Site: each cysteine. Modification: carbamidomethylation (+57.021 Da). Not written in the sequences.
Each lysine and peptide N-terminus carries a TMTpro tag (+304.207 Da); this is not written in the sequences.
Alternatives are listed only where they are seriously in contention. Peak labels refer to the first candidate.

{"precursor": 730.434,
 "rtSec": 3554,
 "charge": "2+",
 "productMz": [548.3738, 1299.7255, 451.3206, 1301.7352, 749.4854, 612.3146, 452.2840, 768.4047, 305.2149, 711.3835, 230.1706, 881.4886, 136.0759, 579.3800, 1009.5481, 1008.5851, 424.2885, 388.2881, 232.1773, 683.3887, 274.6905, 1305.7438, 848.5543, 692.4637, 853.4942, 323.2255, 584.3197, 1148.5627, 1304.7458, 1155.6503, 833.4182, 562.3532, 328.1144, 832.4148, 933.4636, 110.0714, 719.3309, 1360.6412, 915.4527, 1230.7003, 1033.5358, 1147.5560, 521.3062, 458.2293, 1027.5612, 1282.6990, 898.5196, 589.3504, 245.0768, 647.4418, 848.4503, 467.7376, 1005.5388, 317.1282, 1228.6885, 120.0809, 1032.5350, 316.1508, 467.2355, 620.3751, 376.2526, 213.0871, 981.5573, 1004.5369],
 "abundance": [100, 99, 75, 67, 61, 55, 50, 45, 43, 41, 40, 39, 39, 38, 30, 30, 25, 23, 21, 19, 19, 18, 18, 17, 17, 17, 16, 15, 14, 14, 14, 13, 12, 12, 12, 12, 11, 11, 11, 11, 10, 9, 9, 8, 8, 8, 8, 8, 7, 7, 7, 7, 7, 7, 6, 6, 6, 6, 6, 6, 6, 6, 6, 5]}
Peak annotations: y1 (451.3206), y2 (579.3800), y3 (692.4637), y4 (749.4854), y5 (848.5543), y6 (1008.5851), b1 (452.2840), b2 (612.3146), b3 (711.3835), b4 (768.4047), b5 (881.4886), b6 (1009.5481), y2-17 (562.3532), a1 (424.2885), a2 (584.3197), a3 (683.3887), a5 (853.4942), a6 (981.5573), internal CVG (317.1282), imm F (120.0809), cleaved tag (305.2149)
Matches:
1) FCVGLQK [99%]
Elemental formula: C54[13C]14H112N12[15N]4O16S | Bond coverage: 6 of 6 | Measured neutral mass: 1458.853 Da | Order taken from the database: none

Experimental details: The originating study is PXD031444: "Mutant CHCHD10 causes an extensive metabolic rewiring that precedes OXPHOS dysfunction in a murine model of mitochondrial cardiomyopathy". Taxon: Mus musculus. Experimental condition: material: heart. Digest: trypsin. Mass spectrometer Orbitrap Fusion Lumos, fragmentation HCD.